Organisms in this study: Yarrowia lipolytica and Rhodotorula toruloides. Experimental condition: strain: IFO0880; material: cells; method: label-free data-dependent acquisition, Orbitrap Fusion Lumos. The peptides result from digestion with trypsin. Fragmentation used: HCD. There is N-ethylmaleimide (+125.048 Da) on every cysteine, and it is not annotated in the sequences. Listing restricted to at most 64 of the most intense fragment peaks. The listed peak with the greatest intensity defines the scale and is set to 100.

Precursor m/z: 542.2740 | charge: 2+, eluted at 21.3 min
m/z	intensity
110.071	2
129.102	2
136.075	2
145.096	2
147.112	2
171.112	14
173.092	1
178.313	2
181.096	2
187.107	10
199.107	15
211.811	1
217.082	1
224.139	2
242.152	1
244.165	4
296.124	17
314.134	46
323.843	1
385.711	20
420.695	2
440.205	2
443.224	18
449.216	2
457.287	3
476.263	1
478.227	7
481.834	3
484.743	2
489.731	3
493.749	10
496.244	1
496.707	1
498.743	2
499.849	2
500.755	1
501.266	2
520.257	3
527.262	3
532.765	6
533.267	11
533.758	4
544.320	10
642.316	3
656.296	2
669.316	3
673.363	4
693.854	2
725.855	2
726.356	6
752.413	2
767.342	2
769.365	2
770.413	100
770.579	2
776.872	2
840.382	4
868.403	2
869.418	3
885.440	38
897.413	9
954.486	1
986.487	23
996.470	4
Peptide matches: {"PTDPESGRPK": "99%"}
Modifications: none | Chemical formula: C45H74N14O17 | Share of listed intensity explained: 76% | Order not fixed by the main ion series: G7-R8
Fragment ions: 147.112 y1; 244.165 y2; 457.287 y4; 544.320 y5; 673.363 y6; 770.413 y7; 385.711 y7^2+; 885.440 y8; 443.224 y8^2+; 986.487 y9; 493.749 y9^2+; 199.107 b2; 314.134 b3; 840.382 b8; 420.695 b8^2+; 129.102 y1-18; 484.743 y9-18^2+; 181.096 b2-18; 296.124 b3-18; 171.112 a2; 533.267 prec-18^2+; 533.758 prec-17^2+; 217.082 internal TD